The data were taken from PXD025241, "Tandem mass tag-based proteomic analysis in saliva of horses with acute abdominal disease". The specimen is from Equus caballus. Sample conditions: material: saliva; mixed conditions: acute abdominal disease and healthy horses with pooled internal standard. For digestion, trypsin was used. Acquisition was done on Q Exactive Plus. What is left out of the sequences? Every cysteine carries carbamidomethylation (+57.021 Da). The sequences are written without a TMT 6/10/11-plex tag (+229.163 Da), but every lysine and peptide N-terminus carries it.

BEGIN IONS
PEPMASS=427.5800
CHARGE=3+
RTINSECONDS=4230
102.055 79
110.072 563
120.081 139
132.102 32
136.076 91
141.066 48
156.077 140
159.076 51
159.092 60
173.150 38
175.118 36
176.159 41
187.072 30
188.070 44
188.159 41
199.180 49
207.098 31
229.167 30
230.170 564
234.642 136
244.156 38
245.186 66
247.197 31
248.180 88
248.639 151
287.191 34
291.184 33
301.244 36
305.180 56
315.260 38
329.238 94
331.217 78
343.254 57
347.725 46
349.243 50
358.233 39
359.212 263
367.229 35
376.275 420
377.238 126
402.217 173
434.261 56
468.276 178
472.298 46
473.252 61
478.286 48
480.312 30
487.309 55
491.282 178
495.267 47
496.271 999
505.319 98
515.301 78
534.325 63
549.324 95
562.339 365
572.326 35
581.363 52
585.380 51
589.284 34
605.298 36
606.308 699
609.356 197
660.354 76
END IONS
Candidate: FNDLGEK, probability 0.99
Elemental formula: C52[13C]8H95N11[15N]2O17 | Precursor mass error: +0.3 ppm | Intensity explained: 37% | Bonds covered: 6 of 6 | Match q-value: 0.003 | Protein: Albumin (ALB, P35747) | Residues: 35-41 | Organism: Equus caballus | Stretches of unproven order: none
Assignments:
b3+	606.308
tag ion	230.170
y1+	376.275
y3+	562.339
b2+	491.282
imm F	120.081
b1+	377.238
y2+	505.319
imm E	102.055
y2-H2O+	487.309
a1+	349.243
y2-H2O++	244.156
b3-NH3+	589.284